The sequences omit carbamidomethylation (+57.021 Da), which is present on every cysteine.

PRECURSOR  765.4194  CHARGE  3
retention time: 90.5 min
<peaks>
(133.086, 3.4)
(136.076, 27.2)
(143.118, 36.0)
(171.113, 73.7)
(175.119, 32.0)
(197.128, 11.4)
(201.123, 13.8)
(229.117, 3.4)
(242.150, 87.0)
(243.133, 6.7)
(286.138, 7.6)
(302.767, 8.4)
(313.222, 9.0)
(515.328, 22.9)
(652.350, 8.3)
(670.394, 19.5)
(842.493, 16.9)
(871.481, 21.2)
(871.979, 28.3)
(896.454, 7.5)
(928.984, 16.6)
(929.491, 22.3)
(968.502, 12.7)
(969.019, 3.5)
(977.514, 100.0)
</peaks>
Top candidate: VAAVPDELRALADTIEDQLVR
Chance of being right: 0.90
Modifications: none
Chemical formula: C99H168N28O34
Matched intensity: 80%
Cleavages seen: 7 of 20
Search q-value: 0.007
Observed mass: 2293.236 Da
Order not fixed by the main ion series: V1-A2, E7-D17, Q18-V20
Labelled peaks:
<peaks>
(133.086, 3.4) (none)
(136.076, 27.2) (none)
(143.118, 36.0) (a2)
(171.113, 73.7) (b2)
(175.119, 32.0) (y1)
(197.128, 11.4) (int. VP)
(201.123, 13.8) (none)
(229.117, 3.4) (none)
(242.150, 87.0) (b3)
(243.133, 6.7) (int. EL)
(286.138, 7.6) (none)
(302.767, 8.4) (none)
(313.222, 9.0) (none)
(515.328, 22.9) (y4)
(652.350, 8.3) (b13-H2O^2)
(670.394, 19.5) (none)
(842.493, 16.9) (none)
(871.481, 21.2) (y15^2)
(871.979, 28.3) (y15^2 iso1)
(896.454, 7.5) (none)
(928.984, 16.6) (y16^2)
(929.491, 22.3) (y16^2 iso1)
(968.502, 12.7) (y17-H2O^2)
(969.019, 3.5) (none)
(977.514, 100.0) (y17^2)
</peaks>

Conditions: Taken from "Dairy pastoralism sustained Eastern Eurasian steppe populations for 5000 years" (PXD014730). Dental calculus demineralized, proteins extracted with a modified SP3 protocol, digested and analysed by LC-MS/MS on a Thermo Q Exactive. Sample details: organism: Homo sapiens (ancient); material: dental calculus; extract: demineralized, SP3 protein extraction. The proteins underwent trypsin digestion. Spectrometer: Q Exactive.